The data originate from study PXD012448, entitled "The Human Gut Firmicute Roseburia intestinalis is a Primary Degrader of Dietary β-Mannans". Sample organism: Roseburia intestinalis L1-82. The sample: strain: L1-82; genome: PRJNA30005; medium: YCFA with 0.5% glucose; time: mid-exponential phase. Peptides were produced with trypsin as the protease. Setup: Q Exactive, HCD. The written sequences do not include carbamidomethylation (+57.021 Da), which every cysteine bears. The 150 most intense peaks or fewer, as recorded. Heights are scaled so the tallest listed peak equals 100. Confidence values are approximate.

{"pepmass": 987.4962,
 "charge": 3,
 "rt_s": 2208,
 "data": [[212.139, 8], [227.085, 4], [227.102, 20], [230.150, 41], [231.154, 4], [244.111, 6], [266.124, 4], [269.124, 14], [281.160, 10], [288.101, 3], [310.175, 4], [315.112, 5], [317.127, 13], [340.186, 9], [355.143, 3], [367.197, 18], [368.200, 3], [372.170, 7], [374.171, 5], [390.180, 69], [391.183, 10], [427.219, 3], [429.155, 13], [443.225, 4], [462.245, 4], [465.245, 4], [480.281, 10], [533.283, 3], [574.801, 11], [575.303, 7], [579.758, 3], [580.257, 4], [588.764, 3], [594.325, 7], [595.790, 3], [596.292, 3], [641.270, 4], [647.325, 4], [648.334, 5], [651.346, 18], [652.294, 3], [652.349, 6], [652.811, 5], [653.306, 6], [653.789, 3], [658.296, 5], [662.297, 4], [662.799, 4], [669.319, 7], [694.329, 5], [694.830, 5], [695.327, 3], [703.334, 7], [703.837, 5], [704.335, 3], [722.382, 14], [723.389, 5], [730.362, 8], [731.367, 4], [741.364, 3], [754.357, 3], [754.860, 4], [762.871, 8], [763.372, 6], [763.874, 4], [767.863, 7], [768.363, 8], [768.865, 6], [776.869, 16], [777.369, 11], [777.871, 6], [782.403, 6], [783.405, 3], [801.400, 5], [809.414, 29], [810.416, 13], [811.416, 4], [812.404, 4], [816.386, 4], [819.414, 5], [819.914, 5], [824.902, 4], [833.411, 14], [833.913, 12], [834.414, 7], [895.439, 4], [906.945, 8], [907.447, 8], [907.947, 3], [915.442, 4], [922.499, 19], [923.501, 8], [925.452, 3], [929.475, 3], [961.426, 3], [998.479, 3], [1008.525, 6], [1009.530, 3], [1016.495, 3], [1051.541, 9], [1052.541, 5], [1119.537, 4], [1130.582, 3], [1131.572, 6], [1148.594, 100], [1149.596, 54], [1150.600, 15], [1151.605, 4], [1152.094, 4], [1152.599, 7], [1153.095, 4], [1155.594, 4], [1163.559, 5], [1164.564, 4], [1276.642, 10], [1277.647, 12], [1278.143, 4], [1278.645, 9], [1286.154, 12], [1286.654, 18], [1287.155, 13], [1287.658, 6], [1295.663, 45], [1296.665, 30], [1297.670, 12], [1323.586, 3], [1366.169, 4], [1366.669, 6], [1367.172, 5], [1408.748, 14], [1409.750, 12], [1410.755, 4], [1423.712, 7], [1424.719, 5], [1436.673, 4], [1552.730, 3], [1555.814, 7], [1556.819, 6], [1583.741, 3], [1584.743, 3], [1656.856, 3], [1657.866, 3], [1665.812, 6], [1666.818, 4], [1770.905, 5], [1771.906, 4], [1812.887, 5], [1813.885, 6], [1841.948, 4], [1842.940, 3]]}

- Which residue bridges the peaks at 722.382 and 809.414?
  A gap of 87.032 fits serine (S), residue mass 87.032.

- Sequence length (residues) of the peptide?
  Length: 28 residues.

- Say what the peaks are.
  212.139: b2-H2O
227.102: internal PE
230.150: b2
231.154: b2 iso1
266.124: internal AGH
269.124: internal PGN
310.175: y2
315.112: internal CPG
340.186: internal PEI
367.197: y3
368.200: y3 iso1
372.170: b3-H2O
374.171: internal FPE
390.180: b3
391.183: b3 iso1
427.219: internal PEIS
429.155: internal CPGN
462.245: internal PVAGH
465.245: internal PGNPV
480.281: y4
533.283: internal PVAGHA
574.801: y11++
575.303: y11++ iso1
594.325: y5
595.790: b12++
596.292: b12++ iso1
641.270: b6-NH3
648.334: y12++
651.346: y6
652.349: y6 iso1
652.811: b13++
658.296: b6
694.329: b14-H2O++
694.830: b14-H2O++ iso1
695.327: b14-H2O++ iso2
703.334: b14++
703.837: b14++ iso1
704.335: b14++ iso2
722.382: y7
723.389: y7 iso1
767.863: b15-H2O++
768.363: b15-NH3++
768.865: b15-NH3++ iso1
776.869: b15++
777.369: b15++ iso1
777.871: b15++ iso2
809.414: y8
810.416: y8 iso1
811.416: y8 iso2
824.902: b16-NH3++
833.411: b16++
833.913: b16++ iso1
834.414: b16++ iso2
906.945: b17++
907.447: b17++ iso1
907.947: b17++ iso2
922.499: y9
923.501: y9 iso1
925.452: b9
1051.541: y10
1052.541: y10 iso1
1119.537: b11
1130.582: y11-H2O
1131.572: y11-NH3
1148.594: y11
1149.596: y11 iso1
1150.600: y11 iso2
1151.605: y11 iso3
1277.647: y12-H2O
1278.645: y12-H2O iso1
1286.154: y25++
1286.654: y25++ iso1
1287.155: y25++ iso2
1287.658: y25++ iso3
1295.663: y12
1296.665: y12 iso1
1297.670: y12 iso2
1366.169: y26++
1366.669: y26++ iso1
1367.172: y26++ iso2
1408.748: y13
1409.750: y13 iso1
1410.755: y13 iso2
1552.730: b15
1555.814: y14
1556.819: y14 iso1
1656.856: y15
1657.866: y15 iso1
1665.812: b16
1666.818: b16 iso1
1770.905: y16
1771.906: y16 iso1
1812.887: b17
1813.885: b17 iso1
1841.948: y17
1842.940: y17 iso1

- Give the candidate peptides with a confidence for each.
  TKCPGNPVAGHANTFIFPEISAGNIGYK
Estimated confidence: confident, 99%

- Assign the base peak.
  The peak at m/z 1148.594 belongs to y11, i.e. the last 11 residues (PEISAGNIGYK), charge 1+.